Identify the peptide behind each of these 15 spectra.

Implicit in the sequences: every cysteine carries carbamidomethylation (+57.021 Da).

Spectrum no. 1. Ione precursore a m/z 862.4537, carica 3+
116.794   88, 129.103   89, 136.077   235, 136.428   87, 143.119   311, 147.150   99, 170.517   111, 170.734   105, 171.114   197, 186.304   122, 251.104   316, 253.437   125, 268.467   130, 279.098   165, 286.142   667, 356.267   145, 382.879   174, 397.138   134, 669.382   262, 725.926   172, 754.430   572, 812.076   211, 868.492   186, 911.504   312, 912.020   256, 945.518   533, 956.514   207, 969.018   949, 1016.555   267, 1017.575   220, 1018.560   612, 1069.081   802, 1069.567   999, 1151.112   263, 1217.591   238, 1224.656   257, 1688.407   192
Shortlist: {"GLDYTVDSNLGIIAHAGQGVSQTLR": 0.90}
Matched intensity: 57%; Protein match: LIM/homeobox protein Lhx4 (LHX4, Q969G2); Location: 329-353
Peak labels: 136.077 Y immonium, 143.119 a2, 171.114 b2, 251.104 int(DY-CO), 279.098 int(DY), 286.142 b3, 754.430 y15²⁺, 911.504 y18²⁺, 945.518 y9, 969.018 y19²⁺, 1016.555 y10, 1018.560 y20²⁺, 1069.081 y21²⁺, 1224.656 y12

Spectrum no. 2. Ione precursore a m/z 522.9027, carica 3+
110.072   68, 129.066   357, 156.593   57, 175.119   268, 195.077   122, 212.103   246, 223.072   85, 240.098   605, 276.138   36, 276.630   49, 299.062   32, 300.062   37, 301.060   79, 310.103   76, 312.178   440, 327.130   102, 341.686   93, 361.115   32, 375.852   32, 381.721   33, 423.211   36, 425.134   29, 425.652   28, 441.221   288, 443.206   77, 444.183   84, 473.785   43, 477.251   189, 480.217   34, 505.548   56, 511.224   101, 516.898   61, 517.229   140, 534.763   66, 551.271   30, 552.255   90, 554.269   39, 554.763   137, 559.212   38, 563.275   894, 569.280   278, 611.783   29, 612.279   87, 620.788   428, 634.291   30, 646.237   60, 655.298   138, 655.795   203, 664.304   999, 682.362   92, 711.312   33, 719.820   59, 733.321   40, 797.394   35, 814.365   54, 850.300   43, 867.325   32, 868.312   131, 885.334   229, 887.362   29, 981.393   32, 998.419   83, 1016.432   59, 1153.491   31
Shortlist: {"[Gln->pyro-Glu]-QQSDGDRDLQEHR": 0.99}
Matched intensity: 84%; Protein match: Exocyst complex component 8 (EXOC8, Q8IYI6); Location: 33-45
Peak labels: 110.072 H immonium, 156.593 y2²⁺, 175.119 y1, 212.103 a2, 223.072 b2-NH3, 240.098 b2, 276.138 y4-H2O²⁺, 276.630 y4-NH3²⁺, 310.103 b3-NH3, 312.178 y2, 327.130 b3, 341.686 y5²⁺, 423.211 y3-H2O, 425.134 b4-NH3, 441.221 y3, 443.206 y11³⁺, 444.183 int(DGDR), 477.251 y7²⁺, 516.898 precursor-H2O³⁺, 517.229 precursor-NH3³⁺, 534.763 y8²⁺, 551.271 y4-H2O, 552.255 y4-NH3, 554.269 y9-H2O²⁺, 554.763 y9-NH3²⁺, 563.275 y9²⁺, 569.280 y4, 611.783 y10-H2O²⁺, 612.279 y10-NH3²⁺, 620.788 y10²⁺, 655.298 y11-H2O²⁺, 655.795 y11-NH3²⁺, 664.304 y11²⁺, 682.362 y5, 719.820 y12-NH3²⁺, 797.394 y6, 867.325 b8-H2O, 868.312 b8-NH3, 885.334 b8, 981.393 b9-NH3, 998.419 b9

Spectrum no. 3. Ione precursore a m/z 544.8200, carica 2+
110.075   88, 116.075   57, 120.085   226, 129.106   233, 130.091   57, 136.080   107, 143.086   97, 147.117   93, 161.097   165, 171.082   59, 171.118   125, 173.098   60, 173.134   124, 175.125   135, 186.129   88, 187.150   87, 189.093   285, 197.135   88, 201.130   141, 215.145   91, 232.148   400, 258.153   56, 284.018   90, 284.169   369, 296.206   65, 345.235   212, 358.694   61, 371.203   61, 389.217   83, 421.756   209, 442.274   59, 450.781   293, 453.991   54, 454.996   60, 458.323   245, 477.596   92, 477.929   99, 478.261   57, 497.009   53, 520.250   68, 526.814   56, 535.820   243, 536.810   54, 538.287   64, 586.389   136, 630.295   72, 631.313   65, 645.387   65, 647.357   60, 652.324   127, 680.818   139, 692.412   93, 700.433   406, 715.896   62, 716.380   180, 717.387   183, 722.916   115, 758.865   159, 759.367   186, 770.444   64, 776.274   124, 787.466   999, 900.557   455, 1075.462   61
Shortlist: {"TSLSELLIGR": 0.90}
Matched intensity: 27%
Peak labels: 442.274 y8-NH3²⁺, 450.781 y8²⁺, 535.820 precursor-H2O²⁺, 700.433 y6, 770.444 y7-NH3, 787.466 y7, 900.557 y8

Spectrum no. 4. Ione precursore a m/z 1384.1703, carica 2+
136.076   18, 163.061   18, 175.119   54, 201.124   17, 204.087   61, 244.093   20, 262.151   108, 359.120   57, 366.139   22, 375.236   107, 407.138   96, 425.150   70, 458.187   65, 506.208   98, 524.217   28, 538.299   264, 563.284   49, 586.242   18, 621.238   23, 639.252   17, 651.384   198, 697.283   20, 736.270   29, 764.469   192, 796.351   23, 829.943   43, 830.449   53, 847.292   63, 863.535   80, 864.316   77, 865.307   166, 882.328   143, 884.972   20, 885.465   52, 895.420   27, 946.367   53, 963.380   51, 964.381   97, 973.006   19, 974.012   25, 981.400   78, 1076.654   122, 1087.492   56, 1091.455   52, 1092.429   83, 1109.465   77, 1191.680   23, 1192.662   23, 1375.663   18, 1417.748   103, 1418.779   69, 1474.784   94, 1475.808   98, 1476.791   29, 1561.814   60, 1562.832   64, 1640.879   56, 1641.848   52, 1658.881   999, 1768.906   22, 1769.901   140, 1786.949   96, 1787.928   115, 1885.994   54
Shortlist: {"CYTVDNEVQPSGPEDNVVIIYLSR": 0.99}
Matched intensity: 84%; Protein match: Immunoglobulin superfamily containing leucine-rich repeat protein (ISLR, O14498); Location: 369-392
Peak labels: 136.076 Y immonium, 175.119 y1, 201.124 int(TV), 244.093 int(NE), 262.151 y2, 359.120 int(DNE), 375.236 y3, 407.138 b3-H2O, 425.150 b3, 458.187 int(VDNE), 506.208 b4-H2O, 524.217 b4, 538.299 y4, 621.238 b5-H2O, 639.252 b5, 651.384 y5, 736.270 b6-NH3, 764.469 y6, 829.943 y15²⁺, 830.449 y15²⁺ iso1, 863.535 y7, 864.316 b7-H2O, 865.307 b7-NH3, 882.328 b7, 884.972 y16-H2O²⁺, 885.465 y16-NH3²⁺, 963.380 b8-H2O, 964.381 b8-NH3, 981.400 b8, 1076.654 y9, 1091.455 b9-H2O, 1092.429 b9-NH3, 1109.465 b9, 1191.680 y10, 1375.663 precursor-NH3²⁺, 1417.748 y12, 1474.784 y13, 1561.814 y14, 1640.879 y15-H2O, 1641.848 y15-NH3, 1658.881 y15, 1768.906 y16-H2O, 1769.901 y16-NH3, 1786.949 y16, 1885.994 y17

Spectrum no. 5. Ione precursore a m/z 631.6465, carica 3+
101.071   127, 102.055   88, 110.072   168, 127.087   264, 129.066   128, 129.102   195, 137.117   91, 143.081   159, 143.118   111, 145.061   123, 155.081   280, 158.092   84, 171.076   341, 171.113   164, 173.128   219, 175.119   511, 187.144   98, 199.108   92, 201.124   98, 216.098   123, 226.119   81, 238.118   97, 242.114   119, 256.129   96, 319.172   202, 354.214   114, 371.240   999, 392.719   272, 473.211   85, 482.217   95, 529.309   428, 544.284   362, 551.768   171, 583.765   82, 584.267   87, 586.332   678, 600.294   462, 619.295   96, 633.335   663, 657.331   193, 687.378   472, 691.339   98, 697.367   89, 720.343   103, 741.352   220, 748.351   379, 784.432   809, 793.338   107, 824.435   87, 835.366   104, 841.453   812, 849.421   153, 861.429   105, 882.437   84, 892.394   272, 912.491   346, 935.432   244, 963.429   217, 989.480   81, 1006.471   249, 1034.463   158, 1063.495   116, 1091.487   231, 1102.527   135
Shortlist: {"[Carbamyl]-ERGPPGESGAAGPTGPIGSR": 0.90}
Matched intensity: 55%; Protein match: Collagen alpha-2(I) chain (COL1A2, P08123); Location: 590-609
Peak labels: 101.071 int(GA-CO), 102.055 E immonium, 127.087 int(GP-CO), 129.066 int(GA), 143.081 int(AA), 143.118 int(IG-CO), 145.061 a1, 155.081 int(GP), 158.092 y1-NH3, 171.113 int(IG), 175.119 y1, 199.108 int(PT), 216.098 int(SGA), 226.119 int(AGP), 238.118 int(GPT-H2O), 256.129 int(GPT), 319.172 y3, 392.719 y8²⁺, 482.217 b10-H2O²⁺, 529.309 y5, 586.332 y6, 619.295 b6-H2O, 657.331 y15²⁺, 687.378 y7, 784.432 y8, 835.366 b8-H2O, 841.453 y9, 892.394 b9-H2O, 912.491 y10, 963.429 b10-H2O, 1034.463 b11-H2O, 1091.487 b12-H2O

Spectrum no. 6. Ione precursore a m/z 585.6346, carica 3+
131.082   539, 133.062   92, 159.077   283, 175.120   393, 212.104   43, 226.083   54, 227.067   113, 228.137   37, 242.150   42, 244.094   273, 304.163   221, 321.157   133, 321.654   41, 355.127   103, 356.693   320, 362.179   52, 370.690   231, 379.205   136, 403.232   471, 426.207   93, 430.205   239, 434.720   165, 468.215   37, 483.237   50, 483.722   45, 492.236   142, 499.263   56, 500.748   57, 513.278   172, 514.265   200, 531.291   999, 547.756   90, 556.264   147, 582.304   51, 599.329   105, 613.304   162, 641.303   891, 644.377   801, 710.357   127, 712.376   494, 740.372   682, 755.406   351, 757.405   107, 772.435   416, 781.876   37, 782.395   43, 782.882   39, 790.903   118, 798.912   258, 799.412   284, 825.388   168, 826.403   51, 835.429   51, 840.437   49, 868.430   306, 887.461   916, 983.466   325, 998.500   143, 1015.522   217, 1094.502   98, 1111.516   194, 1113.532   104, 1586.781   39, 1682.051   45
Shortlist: {"SADRPNVQDQLQVER": 0.99}
Matched intensity: 84%; Protein match: Oxysterols receptor LXR-alpha (NR1H3, Q13133); Location: 366-380
Peak labels: 131.082 a2, 159.077 b2, 175.120 y1, 212.104 int(PN), 228.137 int(VQ), 242.150 int(QL), 244.094 int(QD), 304.163 y2, 321.157 b6²⁺, 362.179 b7-NH3²⁺, 370.690 b7²⁺, 403.232 y3, 426.207 b8-NH3²⁺, 430.205 b4, 434.720 b8²⁺, 483.237 int(DRPN), 483.722 b9-NH3²⁺, 492.236 b9²⁺, 499.263 y8-H2O²⁺, 513.278 y4-H2O, 514.265 y4-NH3, 531.291 y4, 556.264 b10²⁺, 613.304 a6, 641.303 b6, 644.377 y5, 712.376 a7, 740.372 b7, 755.406 y6-NH3, 772.435 y6, 798.912 y13²⁺, 799.412 y13²⁺ iso1, 840.437 a8, 868.430 b8, 887.461 y7, 983.466 b9, 998.500 y8-NH3, 1015.522 y8, 1111.516 b10

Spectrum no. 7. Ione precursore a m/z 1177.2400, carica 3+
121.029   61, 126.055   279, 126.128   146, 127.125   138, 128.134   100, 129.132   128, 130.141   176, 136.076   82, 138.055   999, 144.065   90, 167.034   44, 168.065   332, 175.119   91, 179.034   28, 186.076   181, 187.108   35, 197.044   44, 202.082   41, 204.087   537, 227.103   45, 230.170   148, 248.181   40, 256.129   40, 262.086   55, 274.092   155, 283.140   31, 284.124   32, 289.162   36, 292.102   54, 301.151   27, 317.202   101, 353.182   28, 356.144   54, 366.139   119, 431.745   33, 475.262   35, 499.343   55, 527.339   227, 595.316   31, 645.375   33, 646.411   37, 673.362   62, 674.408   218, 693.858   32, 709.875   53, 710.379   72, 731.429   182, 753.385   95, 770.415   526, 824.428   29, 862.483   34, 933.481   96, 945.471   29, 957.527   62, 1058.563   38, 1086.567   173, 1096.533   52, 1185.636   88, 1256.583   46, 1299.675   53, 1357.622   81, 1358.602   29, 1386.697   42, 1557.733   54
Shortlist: {"TKSPIFGPEEVNSVEGNSVSITCYYPPTSVNR selected as M+1": 0.90}
Matched intensity: 25%; Protein match: Polymeric immunoglobulin receptor (PIGR, P01833); Location: 18-49
Peak labels: 136.076 Y immonium, 175.119 y1, 283.140 int(VNS-H2O), 284.124 int(GPE), 289.162 y2, 301.151 int(VNS), 356.144 int(PEE), 475.262 y4, 673.362 y6, 693.858 b13²⁺, 753.385 y7-NH3, 770.415 y7, 933.481 y8, 1086.567 b10, 1096.533 y9, 1185.636 b11, 1256.583 y10, 1299.675 b12, 1357.622 y11, 1386.697 b13, 1557.733 y13

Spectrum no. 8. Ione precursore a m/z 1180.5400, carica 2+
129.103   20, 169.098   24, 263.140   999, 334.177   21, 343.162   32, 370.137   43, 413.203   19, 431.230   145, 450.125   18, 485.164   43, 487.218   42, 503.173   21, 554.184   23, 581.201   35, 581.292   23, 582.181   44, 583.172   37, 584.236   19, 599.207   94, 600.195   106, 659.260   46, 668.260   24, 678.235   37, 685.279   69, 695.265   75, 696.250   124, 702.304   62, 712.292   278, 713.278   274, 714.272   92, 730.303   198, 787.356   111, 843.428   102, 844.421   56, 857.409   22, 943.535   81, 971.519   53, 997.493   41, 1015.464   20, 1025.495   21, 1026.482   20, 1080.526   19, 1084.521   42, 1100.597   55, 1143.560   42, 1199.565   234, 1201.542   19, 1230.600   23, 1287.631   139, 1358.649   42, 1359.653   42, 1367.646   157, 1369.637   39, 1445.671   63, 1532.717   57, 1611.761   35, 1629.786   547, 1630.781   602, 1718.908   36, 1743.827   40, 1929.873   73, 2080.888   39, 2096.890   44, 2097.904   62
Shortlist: {"ENGSDNLPSSAGSGDKPLSDPAPF selected as M+1": 0.90}
Matched intensity: 69%; Protein match: Tumor protein D54 (TPD52L2, O43399); Location: 183-206
Peak labels: 169.098 int(PA), 263.140 y2, 334.177 y3, 343.162 int(DNL), 370.137 b4-H2O, 413.203 int(PLSD), 431.230 y4, 485.164 b5-H2O, 487.218 int(PSSAGS), 503.173 b5, 581.292 int(PLSDPA), 599.207 b6-H2O, 600.195 b6-NH3, 702.304 a7, 712.292 b7-H2O, 713.278 b7-NH3, 730.303 b7, 843.428 y8, 971.519 y9, 1143.560 y11, 1230.600 y12, 1287.631 y13, 1358.649 y14, 1359.653 y14 iso1, 1445.671 y15, 1532.717 y16, 1611.761 y17-H2O, 1629.786 y17, 1630.781 y17 iso1

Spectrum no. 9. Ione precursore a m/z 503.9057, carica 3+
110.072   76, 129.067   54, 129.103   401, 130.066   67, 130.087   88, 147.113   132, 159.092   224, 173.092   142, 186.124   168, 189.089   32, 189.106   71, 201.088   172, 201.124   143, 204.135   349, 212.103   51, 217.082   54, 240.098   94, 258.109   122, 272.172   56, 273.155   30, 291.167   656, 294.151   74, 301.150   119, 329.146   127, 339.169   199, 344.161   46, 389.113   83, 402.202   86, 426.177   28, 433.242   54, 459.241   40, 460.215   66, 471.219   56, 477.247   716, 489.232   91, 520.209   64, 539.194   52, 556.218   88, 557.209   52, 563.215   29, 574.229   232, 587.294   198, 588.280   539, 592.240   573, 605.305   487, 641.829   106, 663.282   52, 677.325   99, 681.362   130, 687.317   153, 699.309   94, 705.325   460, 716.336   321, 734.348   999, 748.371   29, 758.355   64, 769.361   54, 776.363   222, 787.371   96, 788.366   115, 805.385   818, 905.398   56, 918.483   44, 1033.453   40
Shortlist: {"KDTSCLAEQWSGK": 0.99}
Matched intensity: 81%; Protein match: Protein canopy homolog 3 (CNPY3, Q9BT09); Location: 202-214
Peak labels: 129.103 y1-H2O, 130.087 y1-NH3, 147.113 y1, 159.092 W immonium, 173.092 b3²⁺, 186.124 y2-H2O, 189.089 int(TS), 201.088 int(AE), 204.135 y2, 217.082 int(DT), 240.098 int(EQ-H2O), 258.109 int(EQ), 273.155 y3-H2O, 291.167 y3, 294.151 y5-H2O²⁺, 329.146 int(AEQ), 344.161 b6-H2O²⁺, 460.215 y4-NH3, 477.247 y4, 574.229 b5-H2O, 587.294 y5-H2O, 588.280 y5-NH3, 592.240 b5, 605.305 y5, 677.325 a6, 687.317 b6-H2O, 705.325 b6, 716.336 y6-H2O, 734.348 y6, 748.371 a7, 758.355 b7-H2O, 776.363 b7, 787.371 y7-H2O, 788.366 y7-NH3, 805.385 y7, 905.398 b8

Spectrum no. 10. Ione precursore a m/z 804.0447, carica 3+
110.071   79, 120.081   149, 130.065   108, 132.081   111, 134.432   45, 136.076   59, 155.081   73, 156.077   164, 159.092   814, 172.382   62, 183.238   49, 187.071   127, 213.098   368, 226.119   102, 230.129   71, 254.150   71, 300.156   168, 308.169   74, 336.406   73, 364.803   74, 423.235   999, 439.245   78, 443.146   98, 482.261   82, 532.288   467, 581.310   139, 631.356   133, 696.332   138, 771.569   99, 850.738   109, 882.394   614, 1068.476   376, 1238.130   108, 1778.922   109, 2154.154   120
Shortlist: {"EGLLASGAEGGDLTAWGEDGTPLGH": 0.90}
Matched intensity: 61%; Protein match: WD repeat-containing protein 53 (WDR53, Q7Z5U6); Location: 21-45
Peak labels: 110.071 H immonium, 156.077 y1, 159.092 W immonium, 187.071 b2, 213.098 y2, 300.156 b3, 423.235 y4, 581.310 y6, 696.332 y7, 882.394 y9, 1068.476 y10

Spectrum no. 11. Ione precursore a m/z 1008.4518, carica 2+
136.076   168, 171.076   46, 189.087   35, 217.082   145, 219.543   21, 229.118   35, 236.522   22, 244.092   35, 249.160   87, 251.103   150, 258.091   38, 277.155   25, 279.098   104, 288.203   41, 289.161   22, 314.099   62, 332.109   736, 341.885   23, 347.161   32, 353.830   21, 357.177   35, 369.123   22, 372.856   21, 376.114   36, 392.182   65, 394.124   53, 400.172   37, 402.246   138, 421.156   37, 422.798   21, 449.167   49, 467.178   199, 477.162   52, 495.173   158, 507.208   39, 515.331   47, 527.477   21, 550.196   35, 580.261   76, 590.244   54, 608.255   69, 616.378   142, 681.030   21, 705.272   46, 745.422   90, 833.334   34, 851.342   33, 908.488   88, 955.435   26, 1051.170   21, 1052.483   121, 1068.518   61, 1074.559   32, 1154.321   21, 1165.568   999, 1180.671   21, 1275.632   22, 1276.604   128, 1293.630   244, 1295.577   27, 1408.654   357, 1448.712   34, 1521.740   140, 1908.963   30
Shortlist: {"TDDYLDQPCYETINRI": 0.99}
Matched intensity: 87%; Protein match: Rab GDP dissociation inhibitor beta (GDI2, P50395); Location: 194-209
Peak labels: 136.076 Y immonium, 189.087 a2, 217.082 b2, 229.118 int(LD), 244.092 int(DQ), 249.160 int(YL-CO), 251.103 int(DY-CO), 258.091 int(PC), 277.155 int(YL), 279.098 int(DY), 288.203 y2, 314.099 b3-H2O, 332.109 b3, 357.177 int(LDQ), 392.182 int(DYL), 394.124 int(DDY), 402.246 y3, 421.156 int(PCY), 467.178 a4, 477.162 b4-H2O, 495.173 b4, 507.208 int(DDYL), 515.331 y4, 550.196 int(PCYE), 580.261 a5, 590.244 b5-H2O, 608.255 b5, 616.378 y5, 705.272 b6-H2O, 745.422 y6, 833.334 b7-H2O, 851.342 b7, 908.488 y7, 1068.518 y8, 1165.568 y9, 1276.604 y10-NH3, 1293.630 y10, 1408.654 y11, 1521.740 y12

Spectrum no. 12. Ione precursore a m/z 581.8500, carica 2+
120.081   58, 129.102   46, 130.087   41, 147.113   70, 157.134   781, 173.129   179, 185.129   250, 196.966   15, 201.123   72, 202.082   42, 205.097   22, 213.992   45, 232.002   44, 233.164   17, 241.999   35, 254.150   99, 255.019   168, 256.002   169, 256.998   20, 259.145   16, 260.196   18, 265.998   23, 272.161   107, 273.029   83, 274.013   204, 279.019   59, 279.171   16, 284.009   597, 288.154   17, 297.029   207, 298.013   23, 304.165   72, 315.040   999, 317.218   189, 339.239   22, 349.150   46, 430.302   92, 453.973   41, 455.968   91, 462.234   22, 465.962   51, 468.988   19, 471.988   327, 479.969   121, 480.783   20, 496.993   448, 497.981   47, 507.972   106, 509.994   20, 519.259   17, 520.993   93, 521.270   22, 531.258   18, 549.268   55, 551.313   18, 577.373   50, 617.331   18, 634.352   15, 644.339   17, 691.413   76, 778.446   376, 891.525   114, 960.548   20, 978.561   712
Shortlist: {"AISLSNFIGLK": 0.90}
Matched intensity: 41%; Protein match: Poly(rC)-binding protein 4 (PCBP4, P57723); Location: 351-361
Peak labels: 120.081 F immonium, 129.102 y1-H2O, 130.087 y1-NH3, 147.113 y1, 157.134 a2, 185.129 b2, 254.150 b3-H2O, 260.196 y2, 272.161 b3, 288.154 int(SLS), 317.218 y3, 349.150 int(SNF), 430.302 y4, 462.234 int(LSNF), 480.783 y9-H2O²⁺, 577.373 y5, 691.413 y6, 778.446 y7, 891.525 y8, 960.548 y9-H2O, 978.561 y9

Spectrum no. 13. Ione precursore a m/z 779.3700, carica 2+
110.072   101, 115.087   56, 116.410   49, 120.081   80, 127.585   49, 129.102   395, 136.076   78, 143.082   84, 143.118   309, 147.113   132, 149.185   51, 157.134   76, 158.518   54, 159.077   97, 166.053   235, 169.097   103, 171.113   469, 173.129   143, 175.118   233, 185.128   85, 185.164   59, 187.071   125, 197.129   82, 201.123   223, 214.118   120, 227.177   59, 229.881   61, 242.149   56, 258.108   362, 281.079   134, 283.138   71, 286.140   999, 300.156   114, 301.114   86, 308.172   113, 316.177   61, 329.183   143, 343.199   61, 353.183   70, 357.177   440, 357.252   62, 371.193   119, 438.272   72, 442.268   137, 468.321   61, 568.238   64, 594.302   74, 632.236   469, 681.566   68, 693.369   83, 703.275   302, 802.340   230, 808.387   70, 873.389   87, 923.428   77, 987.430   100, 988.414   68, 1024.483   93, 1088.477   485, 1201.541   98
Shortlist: {"VADALTNAVAHVDDM[Oxidation]": 0.90}
Matched intensity: 64%; Protein match: Hemoglobin subunit alpha (HBA1, P69905); Location: 63-77
Peak labels: 110.072 H immonium, 143.118 a2, 157.134 int(AL-CO), 159.077 int(AD-CO), 166.053 y1, 171.113 b2, 185.128 int(AL), 187.071 int(AD), 242.149 int(AVA), 258.108 int(ADA), 281.079 y2, 286.140 b3, 300.156 int(DAL), 308.172 int(VAH), 329.183 a4, 357.177 b4, 371.193 int(ADAL), 568.238 y5-CH4SO, 632.236 y5, 703.275 y6, 802.340 y7, 873.389 y8, 923.428 y9-CH4SO, 987.430 y9, 1088.477 y10, 1201.541 y11

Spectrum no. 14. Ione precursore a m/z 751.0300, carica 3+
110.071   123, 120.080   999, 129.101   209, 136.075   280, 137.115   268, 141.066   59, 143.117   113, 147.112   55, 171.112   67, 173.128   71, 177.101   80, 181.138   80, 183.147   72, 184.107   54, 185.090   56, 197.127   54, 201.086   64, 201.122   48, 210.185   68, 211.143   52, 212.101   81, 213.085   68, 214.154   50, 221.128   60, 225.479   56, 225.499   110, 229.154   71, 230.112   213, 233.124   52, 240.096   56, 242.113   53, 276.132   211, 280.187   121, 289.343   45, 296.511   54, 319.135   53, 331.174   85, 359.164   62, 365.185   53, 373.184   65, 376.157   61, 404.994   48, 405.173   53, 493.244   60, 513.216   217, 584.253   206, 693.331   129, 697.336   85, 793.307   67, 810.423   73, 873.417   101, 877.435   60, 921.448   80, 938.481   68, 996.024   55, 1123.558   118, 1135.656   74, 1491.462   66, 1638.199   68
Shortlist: {"AGTFQAFEQFGQQLLAHGHY selected as M+1": 0.90}
Matched intensity: 50%; Protein match: Spectrin alpha chain, non-erythrocytic 1 (SPTAN1, Q13813); Location: 1392-1411
Peak labels: 110.071 H immonium, 120.080 F immonium, 136.075 Y immonium, 212.101 b3-H2O, 230.112 b3, 276.132 int(FQ), 319.135 y2, 359.164 b4-H2O, 376.157 y3, 405.173 int(FEQ), 513.216 y4, 584.253 y5, 697.336 y6, 810.423 y7, 873.417 y15²⁺, 921.448 y8-NH3, 938.481 y8, 1123.558 y10

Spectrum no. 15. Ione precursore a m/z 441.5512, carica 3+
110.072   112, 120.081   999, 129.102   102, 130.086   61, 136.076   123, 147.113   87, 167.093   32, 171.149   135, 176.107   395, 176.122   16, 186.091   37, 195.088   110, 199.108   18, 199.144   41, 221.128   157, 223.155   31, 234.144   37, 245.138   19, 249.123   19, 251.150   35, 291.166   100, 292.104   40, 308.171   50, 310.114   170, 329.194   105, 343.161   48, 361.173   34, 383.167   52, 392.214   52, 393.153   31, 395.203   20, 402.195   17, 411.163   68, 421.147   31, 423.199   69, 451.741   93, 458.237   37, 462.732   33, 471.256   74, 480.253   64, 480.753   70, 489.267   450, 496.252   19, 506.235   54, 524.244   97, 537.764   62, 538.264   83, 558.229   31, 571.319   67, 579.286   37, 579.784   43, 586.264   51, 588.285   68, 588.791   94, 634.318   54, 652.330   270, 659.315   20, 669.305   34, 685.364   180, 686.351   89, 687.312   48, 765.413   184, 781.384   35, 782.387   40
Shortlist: {"FTN[Deamidated]GHLYPTGSK": 0.99}
Matched intensity: 70%; Protein match: V-set and immunoglobulin domain-containing protein 2 (VSIG2, Q96IQ7); Location: 77-88
Peak labels: 110.072 H immonium, 120.081 F immonium, 129.102 y1-H2O, 130.086 y1-NH3, 136.076 Y immonium, 147.113 y1, 167.093 int(GH-CO), 195.088 int(GH), 199.108 int(PT), 221.128 a2, 223.155 int(HL-CO), 234.144 y2, 245.138 y5²⁺, 249.123 b2, 251.150 int(HL), 291.166 y3, 308.171 int(GHL), 310.114 int(N[Deamidated]GH), 343.161 int(PTGS), 392.214 y4, 411.163 int(TN[Deamidated]GH), 423.199 int(N[Deamidated]GHL), 451.741 y8²⁺, 471.256 y5-H2O, 480.253 y9²⁺, 480.753 y9²⁺ iso1, 489.267 y5, 537.764 y10²⁺, 538.264 y10²⁺ iso1, 558.229 b5, 579.286 y11-H2O²⁺, 579.784 y11-H2O²⁺ iso1, 588.285 y11²⁺, 588.791 y11²⁺ iso1, 634.318 y6-H2O, 652.330 y6, 765.413 y7

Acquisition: Organism: Homo sapiens. Method used for fragmentation: HCD.